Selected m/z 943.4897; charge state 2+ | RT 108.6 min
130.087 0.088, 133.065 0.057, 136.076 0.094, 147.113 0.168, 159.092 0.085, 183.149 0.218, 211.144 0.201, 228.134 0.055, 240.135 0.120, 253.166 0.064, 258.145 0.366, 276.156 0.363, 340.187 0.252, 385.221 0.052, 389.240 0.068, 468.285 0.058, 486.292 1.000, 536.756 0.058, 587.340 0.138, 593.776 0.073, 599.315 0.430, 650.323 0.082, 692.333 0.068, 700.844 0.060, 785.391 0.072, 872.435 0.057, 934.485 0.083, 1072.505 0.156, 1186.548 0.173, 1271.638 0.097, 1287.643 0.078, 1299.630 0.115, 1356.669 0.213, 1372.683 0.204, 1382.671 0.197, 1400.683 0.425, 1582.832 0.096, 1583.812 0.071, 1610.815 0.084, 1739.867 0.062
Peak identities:
y1 +K: 147.11
y2 +E: 276.16
y3 +I: 389.24
y4 +P: 486.29
y5 +T: 587.34
b3 +LRD: 385.22
b5 +VD: 599.32
b6 +W: 785.39
b7 +S: 872.44
b9 +AE: 1072.51
b9^2: 536.76
b10 +N: 1186.55
b10^2: 593.78
b11 +L: 1299.63
b11^2: 650.32
b12 +T: 1400.68
b12^2: 700.84
b14 +PI: 1610.82
b15 +E: 1739.87
y1-17: 130.09
y2-18: 258.15
y4-18: 468.29
b2-17: 253.17
b12-18: 1382.67
b12-17^2: 692.33
a11: 1271.64
a12: 1372.68
a14: 1582.83
precursor-18^2: 934.49
int(PI-28): 183.15
int(PI): 211.14
int(NL): 228.13
int(PIE): 340.19
immonium W: 159.09
Best match: LRDVDWSAENLTPIEK 99%
Modified residues: none
Elemental formula: C83H132N22O28
Calculated mass: 1884.9581 Da
Intensity explained: 90%
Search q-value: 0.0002
Species: Caenorhabditis elegans
Order not fixed by the main ion series: L1-D3, V4-D5, A8-E9

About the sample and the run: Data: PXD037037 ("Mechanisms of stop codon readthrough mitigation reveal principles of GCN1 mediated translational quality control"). Species listed for the study: Caenorhabditis elegans and Homo sapiens. The peptides come from proteins digested with trypsin. Mass spectrometer: Q Exactive HF. Fragmentation method: HCD.